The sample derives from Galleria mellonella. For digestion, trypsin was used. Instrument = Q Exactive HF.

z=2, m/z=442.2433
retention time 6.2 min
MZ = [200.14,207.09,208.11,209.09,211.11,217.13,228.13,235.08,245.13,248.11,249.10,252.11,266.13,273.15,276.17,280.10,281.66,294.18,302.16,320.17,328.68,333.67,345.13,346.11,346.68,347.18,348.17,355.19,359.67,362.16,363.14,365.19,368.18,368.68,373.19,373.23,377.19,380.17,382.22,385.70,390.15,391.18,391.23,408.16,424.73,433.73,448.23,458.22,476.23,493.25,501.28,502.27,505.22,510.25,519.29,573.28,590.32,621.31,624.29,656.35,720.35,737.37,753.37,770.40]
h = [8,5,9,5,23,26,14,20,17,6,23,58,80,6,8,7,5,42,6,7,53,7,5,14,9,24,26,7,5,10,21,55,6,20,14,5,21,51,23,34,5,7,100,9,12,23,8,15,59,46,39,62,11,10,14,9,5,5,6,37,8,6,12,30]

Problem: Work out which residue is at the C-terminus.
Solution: Residue: lysine (K).

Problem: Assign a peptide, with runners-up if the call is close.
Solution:
1. LNHQPFK (confident, 99%)

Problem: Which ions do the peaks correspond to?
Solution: 294.18 = y2, 391.23 = y3, 519.29 = y4, 656.35 = y5, 328.68 = y5 2+, 770.40 = y6, 385.70 = y6 2+, 228.13 = b2, 365.19 = b3, 493.25 = b4, 737.37 = b6, 276.17 = y2-H2O, 373.23 = y3-H2O, 501.28 = y4-H2O, 502.27 = y4-NH3, 753.37 = y6-NH3, 377.19 = y6-NH3 2+, 211.11 = b2-NH3, 347.18 = b3-H2O, 348.17 = b3-NH3, 476.23 = b4-NH3, 573.28 = b5-NH3, 720.35 = b6-NH3, 200.14 = a2, 433.73 = precursor-NH3 2+, 217.13 = internal-PF-CO, 245.13 = internal-PF, 252.11 = internal-NH, 266.13 = internal-HQ, 373.19 = internal-QPF, 380.17 = internal-NHQ, 510.25 = internal-HQPF

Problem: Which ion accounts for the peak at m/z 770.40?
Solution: The signal at m/z 770.40 corresponds to y6, namely the last 6 residues (NHQPFK), charge 1+.

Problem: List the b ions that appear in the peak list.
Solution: b2, b3, b4 and b6.